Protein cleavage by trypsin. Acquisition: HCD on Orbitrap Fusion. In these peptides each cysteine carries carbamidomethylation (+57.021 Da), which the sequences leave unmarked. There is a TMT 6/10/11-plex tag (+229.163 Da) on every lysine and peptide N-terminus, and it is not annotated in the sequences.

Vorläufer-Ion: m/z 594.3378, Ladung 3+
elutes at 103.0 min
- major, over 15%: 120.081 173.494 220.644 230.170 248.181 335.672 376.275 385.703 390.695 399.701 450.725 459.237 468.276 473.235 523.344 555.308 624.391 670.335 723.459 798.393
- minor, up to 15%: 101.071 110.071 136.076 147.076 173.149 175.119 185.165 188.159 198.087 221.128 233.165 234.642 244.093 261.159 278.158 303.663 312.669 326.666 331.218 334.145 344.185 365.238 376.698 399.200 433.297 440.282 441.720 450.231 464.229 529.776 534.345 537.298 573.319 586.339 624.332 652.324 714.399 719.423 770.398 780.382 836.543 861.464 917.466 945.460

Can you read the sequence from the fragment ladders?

The 3+ precursor ion, m/z 594.3378, has neutral mass 1779.992 Da.

y series, reading in from the C-terminus, initial value water plus a proton (19.018):
y1 376.275: +357.257 = K(+229.16)
y2 523.344: +147.069 = F
y3 624.391: +101.047 = T
y4 723.459: +99.068 = V
y5 836.543: +113.084 = L/I
From the end of the y ladder to the whole peptide (MH+): 944.46 = a gap, left open

b series read N-terminus first; origin at a proton (1.007):
b1 331.218: +330.211 = T with the terminal +229.16
b2 468.276: +137.058 = H
b3 555.308: +87.032 = S
b4 670.335: +115.027 = D
b5 798.393: +128.058 = Q
b6 945.460: +147.067 = F

The matched sequence, THSDQFLVTFK, has a theoretical mass of 1779.993 Da. The mass differences alone cannot distinguish L from I.

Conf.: 0.99
Explained peaks: 376.275 y1 | 523.344 y2 | 624.391 y3 | 723.459 y4 | 836.543 y5 | 331.218 b1 | 468.276 b2 | 234.642 b2 2+ | 555.308 b3 | 278.158 b3 2+ | 670.335 b4 | 335.672 b4 2+ | 798.393 b5 | 399.701 b5 2+ | 945.460 b6 | 473.235 b6 2+ | 529.776 b7 2+ | 537.298 b3-H2O | 652.324 b4-H2O | 326.666 b4-H2O 2+ | 780.382 b5-H2O | 390.695 b5-H2O 2+ | 464.229 b6-H2O 2+ | 440.282 a2 | 770.398 a5 | 917.466 a6 | 233.165 FL-CO internal | 244.093 DQ internal | 261.159 FL internal | 101.071 imm. Q | 110.071 imm. H | 120.081 imm. F | 230.170 cleaved tag